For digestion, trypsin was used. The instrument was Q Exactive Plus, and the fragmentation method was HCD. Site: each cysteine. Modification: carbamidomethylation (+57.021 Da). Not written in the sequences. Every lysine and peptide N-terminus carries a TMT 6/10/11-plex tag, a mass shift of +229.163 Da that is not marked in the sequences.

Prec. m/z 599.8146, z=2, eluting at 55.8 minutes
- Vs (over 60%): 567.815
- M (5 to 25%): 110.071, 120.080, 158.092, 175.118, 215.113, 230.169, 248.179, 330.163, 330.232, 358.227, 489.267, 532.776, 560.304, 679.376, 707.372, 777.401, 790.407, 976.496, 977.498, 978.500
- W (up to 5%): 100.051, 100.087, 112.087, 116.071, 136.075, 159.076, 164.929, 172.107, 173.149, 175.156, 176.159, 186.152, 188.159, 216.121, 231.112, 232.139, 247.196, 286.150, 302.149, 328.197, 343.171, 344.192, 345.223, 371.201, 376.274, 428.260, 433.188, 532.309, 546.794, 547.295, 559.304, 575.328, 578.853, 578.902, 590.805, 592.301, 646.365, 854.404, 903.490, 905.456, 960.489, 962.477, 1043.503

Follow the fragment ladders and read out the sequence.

The precursor at m/z 599.8146, charge 2+, has a neutral mass of 1197.615 Da.

y series, read from the C-terminus, beginning at water plus a proton (19.018):
y1 175.118: +156.100 = R
y2 232.139: +57.021 = G
y3 345.223: +113.084 = L/I
Mass difference, last y ion to MH+: 853.40 = a gap, left open

b series, N-terminal end first, starting from the mass of a proton (1.007):
b1 358.227: +357.220 = Q with the terminal +229.16
b2 489.267: +131.040 = M
b3 560.304: +71.037 = A
b4 707.372: +147.068 = F
b5 854.404: +147.032 = M(+15.99)
Delta (MH+ - H2O - last b): 326.21 = a gap, left open

The matching peptide is QMAFM[Oxidation]LGR; 1197.620 Da is its calculated mass. The steps do not tell L from I, so the letters chosen there are not shown by the ladders.

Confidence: 99%
Peak assignments: 112.087 = imm(R-NH3) | 120.080 = imm(F) | 158.092 = y1-NH3 | 175.118 = y1 | 215.113 = y2-NH3 | 230.169 = tag ion | 232.139 = y2 | 328.197 = y3-NH3 | 330.232 = a1 | 345.223 = y3 | 358.227 = b1 | 428.260 = y4-CH4SO | 489.267 = b2 | 532.309 = a3 | 560.304 = b3 | 567.815 = precursor-CH4SO²⁺ | 575.328 = y5-CH4SO | 590.805 = precursor-H2O²⁺ | 646.365 = y6-CH4SO | 679.376 = a4 | 707.372 = b4 | 777.401 = y7-CH4SO | 790.407 = b5-CH4SO | 854.404 = b5 | 903.490 = b6-CH4SO